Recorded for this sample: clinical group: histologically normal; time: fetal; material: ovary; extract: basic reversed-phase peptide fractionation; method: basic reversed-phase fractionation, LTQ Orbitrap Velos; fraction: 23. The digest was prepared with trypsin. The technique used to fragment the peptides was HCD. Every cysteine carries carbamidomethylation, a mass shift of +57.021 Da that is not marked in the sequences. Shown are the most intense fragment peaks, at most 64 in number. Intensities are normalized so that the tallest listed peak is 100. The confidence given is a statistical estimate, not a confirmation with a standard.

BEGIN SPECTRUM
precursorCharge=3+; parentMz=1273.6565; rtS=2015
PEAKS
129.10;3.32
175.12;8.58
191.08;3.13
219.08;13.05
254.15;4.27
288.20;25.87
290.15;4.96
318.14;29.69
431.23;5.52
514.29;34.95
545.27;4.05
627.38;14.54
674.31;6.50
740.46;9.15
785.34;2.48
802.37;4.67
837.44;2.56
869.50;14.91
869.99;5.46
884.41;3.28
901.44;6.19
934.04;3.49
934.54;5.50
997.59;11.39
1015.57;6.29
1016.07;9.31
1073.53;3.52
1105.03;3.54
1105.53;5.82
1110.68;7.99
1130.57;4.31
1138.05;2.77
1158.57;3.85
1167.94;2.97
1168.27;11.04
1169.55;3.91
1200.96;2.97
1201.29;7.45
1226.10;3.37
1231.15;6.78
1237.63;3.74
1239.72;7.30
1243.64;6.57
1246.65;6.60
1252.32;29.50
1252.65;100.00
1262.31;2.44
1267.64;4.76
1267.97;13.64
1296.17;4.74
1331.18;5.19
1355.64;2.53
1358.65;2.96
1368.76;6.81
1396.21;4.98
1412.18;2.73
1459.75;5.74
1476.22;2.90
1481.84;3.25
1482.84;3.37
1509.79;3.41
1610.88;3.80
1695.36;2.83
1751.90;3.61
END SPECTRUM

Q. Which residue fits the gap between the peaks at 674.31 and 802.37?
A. The residue matching the gap of 128.06 is glutamine (Q), residue mass 128.06.

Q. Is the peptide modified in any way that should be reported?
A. Yes, this peptide carries oxidation on M1.

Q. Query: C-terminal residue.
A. Arginine, i.e. R.

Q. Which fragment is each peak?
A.
175.12	y1 +R
288.20	y2 +I
514.29	y4 +PE
627.38	y5 +L
740.46	y6 +L
869.50	y7 +E
997.59	y8 +K
1110.68	y9 +L
1239.72	y10 +E
1368.76	y11 +E
1481.84	y12 +I
1610.88	y13 +E
869.99	y14(2+) +K
934.04	y15(2+) +K
1015.57	y16(2+) +Y
1231.15	y21(2+)
1331.18	y23(2+) +AE
1459.75	y25(2+) +KE
1167.94	y30(3+)
1200.96	y31(3+) +V
219.08	b2 +M(ox)A
318.14	b3 +V
431.23	b4 +L
545.27	b5 +N
674.31	b6 +E
802.37	b7 +Q
901.44	b8 +V
1158.57	b10 +KE
1358.65	b12 +AE
1105.03	b20(2+)
1169.55	b21(2+) +E
1226.10	b22(2+) +I
254.15	b3-64
785.34	b7-17
837.44	b8-64
884.41	b8-17
191.08	a2
290.15	a3
1130.57	a10
1252.32	precursor-64(3+)
1267.64	precursor-18(3+)
1267.97	precursor-17(3+)
934.54	y15(2+) M+1
1016.07	y16(2+) M+1
1105.53	b20(2+) M+1
1168.27	y30(3+) M+1
1201.29	y31(3+) M+1
1252.65	precursor-64(3+) M+1
1482.84	y12 M+1

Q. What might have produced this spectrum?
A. M(ox)AVLNEQVKEAEGSSAEYKKEIEELKELLPEIR
Estimated probability: 99%
Other possibilities: -